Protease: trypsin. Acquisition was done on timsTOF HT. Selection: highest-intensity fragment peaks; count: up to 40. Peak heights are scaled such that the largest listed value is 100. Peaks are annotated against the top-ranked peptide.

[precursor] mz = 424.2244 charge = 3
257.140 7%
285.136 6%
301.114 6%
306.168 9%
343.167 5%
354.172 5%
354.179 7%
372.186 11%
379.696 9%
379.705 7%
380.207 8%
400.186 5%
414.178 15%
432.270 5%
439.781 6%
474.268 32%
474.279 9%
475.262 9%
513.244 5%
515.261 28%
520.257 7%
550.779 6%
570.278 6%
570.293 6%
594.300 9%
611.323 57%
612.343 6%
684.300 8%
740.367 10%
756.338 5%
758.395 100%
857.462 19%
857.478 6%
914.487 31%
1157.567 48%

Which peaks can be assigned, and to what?
474.268 y4 | 611.323 y5 | 306.168 y5²⁺ | 758.395 y6 | 379.705 y6²⁺ | 857.462 y7 | 914.487 y8 | 515.261 y9²⁺ | 550.779 y10²⁺ | 1157.567 y11 | 594.300 y5-NH3 | 570.278 y11-H2O²⁺ | 257.140 internal-FH-CO | 285.136 internal-FH | 301.114 internal-GADG | 414.178 internal-FHE | 513.244 internal-VFHE

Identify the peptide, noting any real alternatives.
LGADGVFHEVAR 99%

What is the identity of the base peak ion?
The signal at m/z 758.395 is annotated y6: the last 6 residues (FHEVAR), charge 1+.

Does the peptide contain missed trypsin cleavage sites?
None.